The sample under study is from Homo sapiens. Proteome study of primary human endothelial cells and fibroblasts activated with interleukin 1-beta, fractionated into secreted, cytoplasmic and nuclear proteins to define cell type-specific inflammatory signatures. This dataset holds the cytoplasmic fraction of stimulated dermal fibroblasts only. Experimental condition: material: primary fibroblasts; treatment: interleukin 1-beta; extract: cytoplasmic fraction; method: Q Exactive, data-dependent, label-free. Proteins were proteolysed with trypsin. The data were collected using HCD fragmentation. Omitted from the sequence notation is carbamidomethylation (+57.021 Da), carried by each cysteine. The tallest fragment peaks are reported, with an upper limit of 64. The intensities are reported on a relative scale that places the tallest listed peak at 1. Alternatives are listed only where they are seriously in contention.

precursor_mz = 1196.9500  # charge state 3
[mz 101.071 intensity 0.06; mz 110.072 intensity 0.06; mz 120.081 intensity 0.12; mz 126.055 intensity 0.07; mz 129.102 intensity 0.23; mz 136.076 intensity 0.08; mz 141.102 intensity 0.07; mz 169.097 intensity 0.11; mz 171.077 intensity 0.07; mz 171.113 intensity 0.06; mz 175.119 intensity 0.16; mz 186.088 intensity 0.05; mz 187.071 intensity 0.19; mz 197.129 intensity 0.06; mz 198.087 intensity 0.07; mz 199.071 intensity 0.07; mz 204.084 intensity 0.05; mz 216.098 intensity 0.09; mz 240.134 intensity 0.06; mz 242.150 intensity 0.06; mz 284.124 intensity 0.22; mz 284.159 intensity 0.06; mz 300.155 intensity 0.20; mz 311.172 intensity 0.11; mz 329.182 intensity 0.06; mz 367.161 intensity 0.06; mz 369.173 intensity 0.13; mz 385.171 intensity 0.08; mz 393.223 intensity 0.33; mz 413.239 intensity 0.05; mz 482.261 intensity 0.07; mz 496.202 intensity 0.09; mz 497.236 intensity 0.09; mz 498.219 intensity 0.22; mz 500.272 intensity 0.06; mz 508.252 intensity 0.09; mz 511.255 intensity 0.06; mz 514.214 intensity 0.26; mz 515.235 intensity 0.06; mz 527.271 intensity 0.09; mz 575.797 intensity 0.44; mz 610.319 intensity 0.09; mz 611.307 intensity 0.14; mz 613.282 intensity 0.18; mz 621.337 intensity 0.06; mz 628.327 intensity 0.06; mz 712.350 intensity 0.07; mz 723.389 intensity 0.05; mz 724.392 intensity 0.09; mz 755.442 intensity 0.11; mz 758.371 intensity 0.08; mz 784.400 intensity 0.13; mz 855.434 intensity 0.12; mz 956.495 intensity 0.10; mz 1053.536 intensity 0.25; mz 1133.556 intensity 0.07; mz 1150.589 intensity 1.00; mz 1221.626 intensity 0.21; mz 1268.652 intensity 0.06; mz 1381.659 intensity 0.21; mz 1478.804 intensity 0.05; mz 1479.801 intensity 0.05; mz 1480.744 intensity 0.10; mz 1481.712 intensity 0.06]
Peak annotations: a1 at 101.071, immonium F at 120.081, immonium Y at 136.076, int. PA-28 at 141.102, int. PA at 169.097, int. LG at 171.113, y1 at 175.119, int. GE at 187.071, int. VP at 197.129, b2-18 at 198.087, b2-17 at 199.071, b2 at 216.098, int. PAD at 284.124, int. LGE at 300.155, y5^2+ at 311.172, b3 at 329.182, b4-17 at 369.173, int. PADT at 385.171, y3 at 393.223, int. LGEL at 413.239, b5-18 at 497.236, b5-17 at 498.219, y4 at 508.252, int. PADTE at 514.214, y9^2+ at 527.271, y10^2+ at 575.797, b6-18 at 610.319, int. PADTEV at 613.282, y5 at 621.337, b6 at 628.327, b7-17 at 724.392, y6 at 784.400, y7 at 855.434, y9 at 1053.536, y10-17 at 1133.556, y10 at 1150.589, y11 at 1221.626, b25^2+ at 1268.652, y12 at 1381.659, b15-17 at 1479.801
Sequence: QSLGELIGTLN(deam)AAKVPADTEVVCAPPTAYIDFAR
Match probability: 85%
Alternatives: QSLGELIGTLNAAKVPADTEVVCAPPTAYIDFAR as its M+1 isotope (5%)
Either deamidation, or the instrument picked a heavier isotope.
Modified residues: deamidation on N11 | Monoisotopic mass: 3587.8182 Da | Bonds covered: 13 of 33 | From protein: Triosephosphate isomerase (TPI1, P60174) | Position in protein: 20-53 | Species: Homo sapiens | Stretches of unproven order: Q1-S2, G4-L6, I7-V22, P26-T27, F32-A33